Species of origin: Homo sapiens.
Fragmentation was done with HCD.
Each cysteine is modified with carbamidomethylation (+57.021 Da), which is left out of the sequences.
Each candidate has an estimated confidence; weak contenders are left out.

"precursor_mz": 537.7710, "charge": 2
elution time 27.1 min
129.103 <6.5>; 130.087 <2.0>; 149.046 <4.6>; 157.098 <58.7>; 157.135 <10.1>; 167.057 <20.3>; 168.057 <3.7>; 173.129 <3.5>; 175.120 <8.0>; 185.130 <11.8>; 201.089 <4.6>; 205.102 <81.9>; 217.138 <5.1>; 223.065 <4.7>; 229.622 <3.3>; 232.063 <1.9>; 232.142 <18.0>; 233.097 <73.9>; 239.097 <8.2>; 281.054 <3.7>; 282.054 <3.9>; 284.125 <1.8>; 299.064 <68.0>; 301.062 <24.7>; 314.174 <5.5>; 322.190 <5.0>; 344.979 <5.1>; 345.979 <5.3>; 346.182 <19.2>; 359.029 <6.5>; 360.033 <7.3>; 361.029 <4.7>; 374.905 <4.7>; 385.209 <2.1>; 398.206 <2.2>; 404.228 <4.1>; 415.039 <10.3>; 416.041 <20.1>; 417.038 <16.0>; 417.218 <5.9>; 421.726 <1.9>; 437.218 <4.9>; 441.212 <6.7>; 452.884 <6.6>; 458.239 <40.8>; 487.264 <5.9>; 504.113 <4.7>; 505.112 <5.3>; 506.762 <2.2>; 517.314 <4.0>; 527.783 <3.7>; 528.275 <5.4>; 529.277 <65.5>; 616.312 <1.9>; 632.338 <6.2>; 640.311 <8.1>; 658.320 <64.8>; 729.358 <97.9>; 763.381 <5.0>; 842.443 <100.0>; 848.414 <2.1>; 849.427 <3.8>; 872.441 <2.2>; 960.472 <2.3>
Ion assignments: 175.120 is y1+ +R; 232.142 is y2+ +G; 458.239 is y4+ +PE; 529.277 is y5+ +A; 658.320 is y6+ +E; 729.358 is y7+ +A; 842.443 is y8+ +L; 421.726 is y8++; 233.097 is b2+ +TM; 346.182 is b3+ +L; 417.218 is b4+ +A; 441.212 is y4-NH3+; 640.311 is y6-H2O+; 205.102 is a2+; 157.135 is LA-CO internal; 185.130 is LA internal; 201.089 is AE internal; 284.125 is PEG internal; 314.174 is LAE internal; 385.209 is LAEA internal
Putative peptide: TMLAEAPEGR
Assignment confidence: 99%
PTMs: none; Calculated mass: 1073.5175 Da; Precursor error: +9.2 ppm; Explained intensity: 62%; Bonds covered: 7 of 9; Order taken from the database: T1-M2, P7-E8